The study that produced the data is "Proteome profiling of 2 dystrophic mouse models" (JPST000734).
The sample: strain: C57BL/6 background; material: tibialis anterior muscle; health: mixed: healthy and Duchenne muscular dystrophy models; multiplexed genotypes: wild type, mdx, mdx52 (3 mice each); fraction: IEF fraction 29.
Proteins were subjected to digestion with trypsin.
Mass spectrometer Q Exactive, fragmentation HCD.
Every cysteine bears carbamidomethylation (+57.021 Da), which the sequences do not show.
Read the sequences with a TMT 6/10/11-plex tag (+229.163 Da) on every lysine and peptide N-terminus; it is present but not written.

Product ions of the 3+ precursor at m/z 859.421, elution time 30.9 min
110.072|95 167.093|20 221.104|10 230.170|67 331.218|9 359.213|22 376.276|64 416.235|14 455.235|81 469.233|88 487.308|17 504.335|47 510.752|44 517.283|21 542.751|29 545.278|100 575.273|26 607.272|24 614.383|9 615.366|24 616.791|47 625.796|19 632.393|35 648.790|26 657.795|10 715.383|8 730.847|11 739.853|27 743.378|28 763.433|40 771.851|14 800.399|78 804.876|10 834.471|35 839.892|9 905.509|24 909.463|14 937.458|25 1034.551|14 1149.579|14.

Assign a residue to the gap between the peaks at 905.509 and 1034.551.
gap=129.042; residue=glutamate (E); residue mass=129.043

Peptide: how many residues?
It has 19 residues.

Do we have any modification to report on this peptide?
Yes. Mods: oxidation on M8.

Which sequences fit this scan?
{"EGEPTGHM[Oxidation]ETLDEAAMQQK": "99%"}

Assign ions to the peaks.
Imm-H (110.072), cleaved tag (230.170), a1 (331.218), b1 (359.213), y1 (376.276), b2 (416.235), b7++ (469.233), y2-NH3 (487.308), y2 (504.335), a3 (517.283), b8++ (542.751), b3 (545.278), b9++ (607.272), y3-H2O (614.383), y3-NH3 (615.366), y3 (632.393), b10-H2O++ (648.790), b10++ (657.795), a5 (715.383), b5 (743.378), y4 (763.433), b12++ (771.851), b6 (800.399), y5 (834.471), y6 (905.509), a7 (909.463), b7 (937.458), y7 (1034.551), y8 (1149.579)